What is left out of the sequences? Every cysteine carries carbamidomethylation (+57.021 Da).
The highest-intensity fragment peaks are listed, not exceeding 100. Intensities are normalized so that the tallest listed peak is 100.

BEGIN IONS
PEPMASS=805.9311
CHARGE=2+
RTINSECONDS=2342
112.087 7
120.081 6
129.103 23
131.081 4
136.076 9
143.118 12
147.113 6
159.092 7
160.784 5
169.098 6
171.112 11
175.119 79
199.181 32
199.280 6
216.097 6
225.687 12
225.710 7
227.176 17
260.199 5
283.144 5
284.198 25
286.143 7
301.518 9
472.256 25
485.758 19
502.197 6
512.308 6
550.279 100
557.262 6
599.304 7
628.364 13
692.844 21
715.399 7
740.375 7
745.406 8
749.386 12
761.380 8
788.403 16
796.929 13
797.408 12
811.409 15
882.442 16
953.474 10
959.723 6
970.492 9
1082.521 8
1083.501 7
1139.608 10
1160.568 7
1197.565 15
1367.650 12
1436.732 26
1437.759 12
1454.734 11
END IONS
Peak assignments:
175.119	y1+ +R
472.256	y4+ +PAE
485.758	y9++
550.279	y10++ +E
692.844	y13++ +GLD
749.386	y14++ +L
227.176	b2+ +LL
284.198	b3+ +G
512.308	b5+ +LD
1139.608	b11+
1436.732	b14+ +PAE
740.375	y6-NH3+
811.409	y7-NH3+
882.442	y8-NH3+
953.474	y9-NH3+
1082.521	y10-NH3+
1367.650	y13-NH3+
199.181	a2+
796.929	precursor-H2O++
143.118	int LG-CO
169.098	int PA
171.112	int LG
286.143	int GLD
112.087	R-NH3 immonium
What it could be:
1) LLGLDEAAAERPAER - high
Mods: none
Molecular formula: C68H115N21O24
Error: +3.3 ppm
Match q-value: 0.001
Precursor neutral mass: 1609.848 Da

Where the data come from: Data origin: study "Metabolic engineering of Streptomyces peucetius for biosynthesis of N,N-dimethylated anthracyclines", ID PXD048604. Derived from Streptomyces peucetius subsp. caesius. Enzyme used for proteolysis: trypsin. Instrument = Q Exactive HF; fragmentation = HCD.